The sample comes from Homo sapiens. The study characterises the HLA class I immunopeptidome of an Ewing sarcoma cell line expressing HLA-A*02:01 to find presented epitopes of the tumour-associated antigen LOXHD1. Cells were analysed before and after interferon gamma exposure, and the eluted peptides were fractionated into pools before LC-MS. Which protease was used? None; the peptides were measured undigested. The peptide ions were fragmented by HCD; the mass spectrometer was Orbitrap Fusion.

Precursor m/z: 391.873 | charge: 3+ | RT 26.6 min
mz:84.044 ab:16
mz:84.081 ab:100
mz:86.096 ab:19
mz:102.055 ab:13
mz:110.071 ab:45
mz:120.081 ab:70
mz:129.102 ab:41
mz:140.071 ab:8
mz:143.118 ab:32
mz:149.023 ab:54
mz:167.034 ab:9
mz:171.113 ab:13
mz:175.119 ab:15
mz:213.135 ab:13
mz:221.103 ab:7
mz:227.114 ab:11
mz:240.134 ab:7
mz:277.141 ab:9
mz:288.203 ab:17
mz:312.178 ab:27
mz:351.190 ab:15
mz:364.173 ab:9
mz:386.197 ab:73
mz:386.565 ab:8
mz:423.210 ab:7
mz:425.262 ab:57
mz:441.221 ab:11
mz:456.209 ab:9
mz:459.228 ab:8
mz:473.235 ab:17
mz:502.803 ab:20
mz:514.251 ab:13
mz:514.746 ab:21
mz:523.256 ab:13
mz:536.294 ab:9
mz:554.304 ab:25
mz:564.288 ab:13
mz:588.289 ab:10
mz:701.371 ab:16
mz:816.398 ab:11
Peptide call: KQTDFEHRI
Match probability: 99%
Modifications: none | Explained intensity: 67% | Protein's organism: Homo sapiens
Ions assigned:
mz,ion
84.081,immonium K-NH3
386.197,precursor-NH3 3+
120.081,b2-H2O 2+
425.262,y3
110.071,immonium H
554.304,y4
514.746,y8-NH3 2+
86.096,immonium L/I
473.235,b4
288.203,y2
84.044,immonium E-H2O
701.371,y5
351.190,y5 2+
514.251,y8-H2O 2+
523.256,y8 2+
102.055,immonium E
213.135,y3 2+
816.398,y6
536.294,y4-H2O
456.209,b4-NH3
459.228,y7 2+
240.134,b2-NH3
423.210,int EHR